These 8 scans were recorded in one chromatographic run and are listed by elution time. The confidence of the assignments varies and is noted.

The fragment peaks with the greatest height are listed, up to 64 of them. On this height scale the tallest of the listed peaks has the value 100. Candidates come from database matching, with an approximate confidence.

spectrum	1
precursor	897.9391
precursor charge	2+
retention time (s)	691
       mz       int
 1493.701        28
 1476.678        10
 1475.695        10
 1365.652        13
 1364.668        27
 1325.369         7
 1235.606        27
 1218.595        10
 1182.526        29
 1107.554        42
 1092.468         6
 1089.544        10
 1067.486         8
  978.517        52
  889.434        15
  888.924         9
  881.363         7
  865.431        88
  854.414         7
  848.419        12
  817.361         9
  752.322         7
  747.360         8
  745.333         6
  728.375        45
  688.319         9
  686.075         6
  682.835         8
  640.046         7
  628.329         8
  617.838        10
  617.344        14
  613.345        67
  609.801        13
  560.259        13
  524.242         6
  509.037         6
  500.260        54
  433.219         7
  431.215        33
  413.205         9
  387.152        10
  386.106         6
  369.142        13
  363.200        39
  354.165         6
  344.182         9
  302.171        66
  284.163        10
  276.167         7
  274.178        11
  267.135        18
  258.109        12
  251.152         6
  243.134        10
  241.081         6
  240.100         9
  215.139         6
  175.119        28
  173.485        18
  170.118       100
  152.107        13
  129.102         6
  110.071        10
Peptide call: SK[+86.0368]EEQELHDIHSTR
Estimated confidence: 0.90
PTMs: hydroxyisobutyrylation on K2
Theoretical neutral mass: 1793.8544 Da
Peak annotations: 175.119: y1 | 276.167: y2 | 363.200: y3 | 500.260: y4 | 613.345: y5 | 728.375: y6 | 865.431: y7 | 433.219: y7++ | 978.517: y8 | 1107.554: y9 | 1235.606: y10 | 1364.668: y11 | 682.835: y11++ | 1493.701: y12 | 747.360: y12++ | 854.414: y13++ | 302.171: b2 | 431.215: b3 | 560.259: b4 | 688.319: b5 | 817.361: b6 | 1182.526: b9 | 1089.544: y9-H2O | 1218.595: y10-NH3 | 609.801: y10-NH3++ | 1475.695: y12-H2O | 1476.678: y12-NH3 | 284.163: b2-H2O | 413.205: b3-H2O | 274.178: a2 | 888.924: precursor-H2O++ | 889.434: precursor-NH3++ | 215.139: internal-EL-CO | 240.100: internal-EQ-H2O | 243.134: internal-EL | 251.152: internal-LH | 258.109: internal-EQ | 344.182: internal-K[+86.0368]E | 369.142: internal-EEQ-H2O | 387.152: internal-EEQ | 110.071: immonium H

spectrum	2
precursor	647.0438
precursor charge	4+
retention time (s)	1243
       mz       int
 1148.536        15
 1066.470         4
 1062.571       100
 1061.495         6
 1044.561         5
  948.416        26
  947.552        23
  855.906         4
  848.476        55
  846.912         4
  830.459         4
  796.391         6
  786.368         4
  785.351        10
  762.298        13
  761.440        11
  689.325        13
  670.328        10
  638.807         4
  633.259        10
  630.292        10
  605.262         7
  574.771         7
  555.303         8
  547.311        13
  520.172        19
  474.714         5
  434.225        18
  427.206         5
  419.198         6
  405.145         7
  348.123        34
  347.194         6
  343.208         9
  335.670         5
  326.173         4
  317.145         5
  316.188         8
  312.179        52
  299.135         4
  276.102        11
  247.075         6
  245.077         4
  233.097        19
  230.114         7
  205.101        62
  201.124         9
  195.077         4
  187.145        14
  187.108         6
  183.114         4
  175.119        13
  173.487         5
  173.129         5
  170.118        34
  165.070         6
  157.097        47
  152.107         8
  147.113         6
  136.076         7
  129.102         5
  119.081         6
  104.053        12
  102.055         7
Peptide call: M[+15.9949]QEDIEMTK[+86.0368]TQSIYDDKN[+0.9840]HR
Estimated confidence: 0.30
Peak annotations: 175.119: y1 | 312.179: y2 | 427.206: y3 | 555.303: y4 | 670.328: y5 | 335.670: y5++ | 785.351: y6 | 948.416: y7 | 474.714: y7++ | 1061.495: y8 | 1148.536: y9 | 574.771: y9++ | 638.807: y10++ | 689.325: y11++ | 796.391: y12++ | 846.912: y13++ | 276.102: b2 | 405.145: b3 | 520.172: b4 | 633.259: b5 | 762.298: b6 | 630.292: y10-NH3++ | 605.262: a5 | 299.135: internal-TQS-H2O | 317.145: internal-TQS | 102.055: immonium E | 104.053: immonium M | 136.076: immonium Y

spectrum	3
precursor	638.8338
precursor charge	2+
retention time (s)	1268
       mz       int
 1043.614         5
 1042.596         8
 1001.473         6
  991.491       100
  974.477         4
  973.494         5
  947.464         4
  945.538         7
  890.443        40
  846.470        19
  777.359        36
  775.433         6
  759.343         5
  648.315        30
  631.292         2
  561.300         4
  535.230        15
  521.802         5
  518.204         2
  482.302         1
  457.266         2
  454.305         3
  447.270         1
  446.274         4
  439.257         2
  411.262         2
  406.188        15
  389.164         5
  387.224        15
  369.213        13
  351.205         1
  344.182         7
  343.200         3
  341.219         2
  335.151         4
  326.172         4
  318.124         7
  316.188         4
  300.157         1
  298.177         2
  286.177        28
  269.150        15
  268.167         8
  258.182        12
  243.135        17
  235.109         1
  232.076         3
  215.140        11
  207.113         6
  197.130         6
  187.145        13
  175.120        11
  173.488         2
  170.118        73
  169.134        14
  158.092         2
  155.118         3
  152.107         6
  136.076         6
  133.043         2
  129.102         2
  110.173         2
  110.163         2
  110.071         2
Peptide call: AK[+86.0368]TLEIEAC[+57.0215]R
Estimated confidence: 0.90
PTMs: hydroxyisobutyrylation on K2 and carbamidomethylation on C9
Theoretical neutral mass: 1275.6493 Da
Peak annotations: 175.120: y1 | 335.151: y2 | 406.188: y3 | 535.230: y4 | 648.315: y5 | 777.359: y6 | 890.443: y7 | 991.491: y8 | 286.177: b2 | 387.224: b3 | 158.092: y1-NH3 | 318.124: y2-NH3 | 389.164: y3-NH3 | 518.204: y4-NH3 | 631.292: y5-NH3 | 759.343: y6-H2O | 268.167: b2-H2O | 269.150: b2-NH3 | 369.213: b3-H2O | 482.302: b4-H2O | 258.182: a2 | 187.145: internal-TL-CO | 197.130: internal-TL-H2O | 215.140: internal-TL | 232.076: internal-AC[+57.0215] | 243.135: internal-LE | 298.177: internal-K[+86.0368]T-H2O | 316.188: internal-K[+86.0368]T | 326.172: internal-TLE-H2O | 344.182: internal-TLE | 457.266: internal-TLEI | 133.043: immonium C(cam)

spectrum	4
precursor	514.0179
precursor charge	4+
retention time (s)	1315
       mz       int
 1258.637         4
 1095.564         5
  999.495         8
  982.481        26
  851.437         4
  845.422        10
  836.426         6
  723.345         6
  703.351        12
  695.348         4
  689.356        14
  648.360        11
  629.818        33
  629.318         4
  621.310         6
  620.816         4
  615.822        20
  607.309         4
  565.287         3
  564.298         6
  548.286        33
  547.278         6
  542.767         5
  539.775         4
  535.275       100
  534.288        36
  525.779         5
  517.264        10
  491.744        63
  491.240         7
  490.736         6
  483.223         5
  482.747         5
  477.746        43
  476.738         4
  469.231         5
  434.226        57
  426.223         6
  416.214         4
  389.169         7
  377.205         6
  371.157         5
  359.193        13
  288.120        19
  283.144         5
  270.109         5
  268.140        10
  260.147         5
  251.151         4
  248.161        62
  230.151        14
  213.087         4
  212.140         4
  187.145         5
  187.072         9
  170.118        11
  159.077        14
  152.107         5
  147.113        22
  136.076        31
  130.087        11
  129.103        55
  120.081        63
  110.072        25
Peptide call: MKENQK[+86.0368]HIYFITGETK
Estimated confidence: 0.85
PTMs: hydroxyisobutyrylation on K6
Theoretical neutral mass: 2052.0350 Da
Peak annotations: 147.113: y1 | 248.161: y2 | 377.205: y3 | 434.226: y4 | 535.275: y5 | 268.140: y5++ | 648.360: y6 | 845.422: b6 | 982.481: b7 | 491.744: b7++ | 1095.564: b8 | 548.286: b8++ | 1258.637: b9 | 629.818: b9++ | 703.351: b10++ | 129.103: y1-H2O | 130.087: y1-NH3 | 230.151: y2-H2O | 359.193: y3-H2O | 416.214: y4-H2O | 517.264: y5-H2O | 539.775: b8-NH3++ | 620.816: b9-H2O++ | 621.310: b9-NH3++ | 159.077: internal-TG | 187.072: internal-GE | 251.151: internal-HI | 270.109: internal-TGE-H2O | 288.120: internal-TGE | 389.169: internal-TGET | 110.072: immonium H | 120.081: immonium F | 136.076: immonium Y

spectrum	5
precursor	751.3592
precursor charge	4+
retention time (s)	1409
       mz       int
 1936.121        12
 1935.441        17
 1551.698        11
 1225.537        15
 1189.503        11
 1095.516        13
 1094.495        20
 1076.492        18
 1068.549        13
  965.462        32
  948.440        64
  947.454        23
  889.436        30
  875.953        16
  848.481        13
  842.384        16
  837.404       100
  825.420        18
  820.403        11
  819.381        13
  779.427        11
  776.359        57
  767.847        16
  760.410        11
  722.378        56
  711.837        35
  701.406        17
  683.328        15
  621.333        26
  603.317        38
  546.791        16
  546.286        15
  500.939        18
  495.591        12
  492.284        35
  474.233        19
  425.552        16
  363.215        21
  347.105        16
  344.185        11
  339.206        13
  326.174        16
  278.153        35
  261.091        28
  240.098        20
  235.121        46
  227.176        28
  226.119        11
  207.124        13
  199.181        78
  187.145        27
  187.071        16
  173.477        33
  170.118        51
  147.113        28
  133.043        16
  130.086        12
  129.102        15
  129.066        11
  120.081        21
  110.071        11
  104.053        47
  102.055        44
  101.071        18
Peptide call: LLPHKPQLFQDNC[+57.0215]GEMEQDTEK[+86.0368]MK
Estimated confidence: 0.40
Peak annotations: 147.113: y1 | 278.153: y2 | 492.284: y3 | 621.333: y4 | 722.378: y5 | 837.404: y6 | 965.462: y7 | 1094.495: y8 | 1225.537: y9 | 227.176: b2 | 889.436: b15++ | 129.102: y1-H2O | 130.086: y1-NH3 | 603.317: y4-H2O | 819.381: y6-H2O | 947.454: y7-H2O | 948.440: y7-NH3 | 474.233: y7-H2O++ | 1076.492: y8-H2O | 199.181: a2 | 187.071: internal-GE | 207.124: internal-PH-CO | 226.119: internal-PQ | 235.121: internal-PH | 261.091: internal-EM | 326.174: internal-EK[+86.0368]-H2O | 339.206: internal-PQL | 344.185: internal-EK[+86.0368] | 347.105: internal-C[+57.0215]GE | 363.215: internal-PHK | 701.406: internal-PHKPQL | 101.071: immonium Q | 102.055: immonium E | 104.053: immonium M | 110.071: immonium H | 120.081: immonium F | 133.043: immonium C(cam)

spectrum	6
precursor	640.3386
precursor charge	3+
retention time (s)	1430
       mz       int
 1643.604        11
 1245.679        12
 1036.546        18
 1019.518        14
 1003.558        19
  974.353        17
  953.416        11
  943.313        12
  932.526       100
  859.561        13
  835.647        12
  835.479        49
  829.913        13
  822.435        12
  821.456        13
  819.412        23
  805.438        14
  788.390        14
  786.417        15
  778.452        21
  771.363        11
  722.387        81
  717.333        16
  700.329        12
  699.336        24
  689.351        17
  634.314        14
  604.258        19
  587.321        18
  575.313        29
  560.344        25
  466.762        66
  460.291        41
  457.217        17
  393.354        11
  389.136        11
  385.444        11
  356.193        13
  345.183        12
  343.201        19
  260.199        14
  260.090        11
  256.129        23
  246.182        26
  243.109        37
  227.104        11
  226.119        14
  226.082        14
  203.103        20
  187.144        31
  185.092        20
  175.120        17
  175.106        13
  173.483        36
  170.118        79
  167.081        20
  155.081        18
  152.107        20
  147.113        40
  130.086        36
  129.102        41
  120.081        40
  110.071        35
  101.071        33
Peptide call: TTAASGDLAQAPGAFK[+86.0368]QAK
Estimated confidence: 0.90
PTMs: hydroxyisobutyrylation on K16
Theoretical neutral mass: 1917.9796 Da
Peak annotations: 147.113: y1 | 560.344: y4 | 778.452: y6 | 835.479: y7 | 932.526: y8 | 466.762: y8++ | 1003.558: y9 | 203.103: b2 | 345.183: b4 | 604.258: b7 | 717.333: b8 | 788.390: b9 | 129.102: y1-H2O | 130.086: y1-NH3 | 185.092: b2-H2O | 256.129: b3-H2O | 699.336: b8-H2O | 175.106: a2 | 689.351: a8 | 226.119: internal-APG | 260.090: internal-SGD | 587.321: internal-PGAFK[+86.0368] | 101.071: immonium Q | 120.081: immonium F

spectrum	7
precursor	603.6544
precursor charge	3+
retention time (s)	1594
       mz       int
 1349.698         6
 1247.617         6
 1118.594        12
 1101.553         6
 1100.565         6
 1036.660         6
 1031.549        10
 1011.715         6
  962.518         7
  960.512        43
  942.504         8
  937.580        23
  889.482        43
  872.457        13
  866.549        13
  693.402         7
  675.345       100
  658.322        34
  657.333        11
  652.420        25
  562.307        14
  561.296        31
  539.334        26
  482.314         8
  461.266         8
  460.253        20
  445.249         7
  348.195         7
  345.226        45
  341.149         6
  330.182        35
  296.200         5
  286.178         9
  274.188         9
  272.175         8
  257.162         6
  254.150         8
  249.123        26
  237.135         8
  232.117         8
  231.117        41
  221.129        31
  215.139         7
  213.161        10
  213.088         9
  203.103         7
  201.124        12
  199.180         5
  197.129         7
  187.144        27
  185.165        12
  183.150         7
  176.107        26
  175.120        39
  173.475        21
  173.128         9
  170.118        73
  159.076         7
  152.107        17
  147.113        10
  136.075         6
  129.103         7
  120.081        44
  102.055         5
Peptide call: FTVLTESAAK[+86.0368]NTDAVR
Estimated confidence: 0.90
PTMs: hydroxyisobutyrylation on K10
Theoretical neutral mass: 1807.9316 Da
Peak annotations: 175.120: y1 | 274.188: y2 | 345.226: y3 | 460.253: y4 | 561.296: y5 | 675.345: y6 | 889.482: y7 | 445.249: y7++ | 960.512: y8 | 1031.549: y9 | 1118.594: y10 | 1247.617: y11 | 249.123: b2 | 348.195: b3 | 1349.698: b12 | 257.162: y2-NH3 | 657.333: y6-H2O | 658.322: y6-NH3 | 872.457: y7-NH3 | 942.504: y8-H2O | 1100.565: y10-H2O | 1101.553: y10-NH3 | 231.117: b2-H2O | 330.182: b3-H2O | 221.129: a2 | 159.076: internal-SA | 173.128: internal-TV-CO | 185.165: internal-VL-CO | 187.144: internal-LT-CO | 197.129: internal-LT-H2O | 201.124: internal-TV | 213.161: internal-VL | 215.139: internal-LT | 286.178: internal-AK[+86.0368] | 102.055: immonium E | 120.081: immonium F | 232.117: b2-H2O 13C

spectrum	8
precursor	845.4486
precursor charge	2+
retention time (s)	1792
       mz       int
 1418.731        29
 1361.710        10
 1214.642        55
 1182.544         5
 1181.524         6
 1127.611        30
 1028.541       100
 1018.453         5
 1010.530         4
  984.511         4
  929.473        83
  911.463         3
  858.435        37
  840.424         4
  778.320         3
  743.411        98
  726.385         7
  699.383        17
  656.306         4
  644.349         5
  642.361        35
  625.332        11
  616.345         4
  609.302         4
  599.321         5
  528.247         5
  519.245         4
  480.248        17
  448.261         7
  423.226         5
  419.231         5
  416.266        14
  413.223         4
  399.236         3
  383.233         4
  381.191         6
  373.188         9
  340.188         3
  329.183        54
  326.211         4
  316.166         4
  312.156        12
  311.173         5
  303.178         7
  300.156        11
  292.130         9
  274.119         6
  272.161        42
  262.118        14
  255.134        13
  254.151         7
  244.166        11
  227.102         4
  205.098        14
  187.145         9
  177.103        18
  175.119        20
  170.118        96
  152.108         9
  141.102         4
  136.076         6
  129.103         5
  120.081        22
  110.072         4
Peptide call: GK[+86.0368]GFSVVADTPELQR
Estimated confidence: 0.90
PTMs: hydroxyisobutyrylation on K2
Theoretical neutral mass: 1688.8733 Da
Peak annotations: 175.119: y1 | 303.178: y2 | 416.266: y3 | 642.361: y5 | 743.411: y6 | 858.435: y7 | 929.473: y8 | 1028.541: y9 | 1127.611: y10 | 1214.642: y11 | 1361.710: y12 | 1418.731: y13 | 272.161: b2 | 329.183: b3 | 399.236: y3-NH3 | 625.332: y5-NH3 | 726.385: y6-NH3 | 840.424: y7-H2O | 911.463: y8-H2O | 1010.530: y9-H2O | 254.151: b2-H2O | 255.134: b2-NH3 | 311.173: b3-H2O | 312.156: b3-NH3 | 644.349: b6-H2O | 244.166: a2 | 177.103: internal-GF-CO | 205.098: internal-GF | 227.102: internal-PE | 274.119: internal-GFS-H2O | 292.130: internal-GFS | 340.188: internal-PEL | 419.231: internal-K[+86.0368]GF | 120.081: immonium F

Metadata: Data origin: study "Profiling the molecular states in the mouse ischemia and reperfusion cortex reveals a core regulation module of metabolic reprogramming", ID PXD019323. Derived from Mus musculus. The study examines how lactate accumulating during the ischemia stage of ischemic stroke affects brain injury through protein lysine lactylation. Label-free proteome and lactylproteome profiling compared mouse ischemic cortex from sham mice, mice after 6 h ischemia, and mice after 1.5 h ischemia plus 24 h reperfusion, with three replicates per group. Protein cleavage by trypsin. Acquisition: HCD on Q Exactive Plus.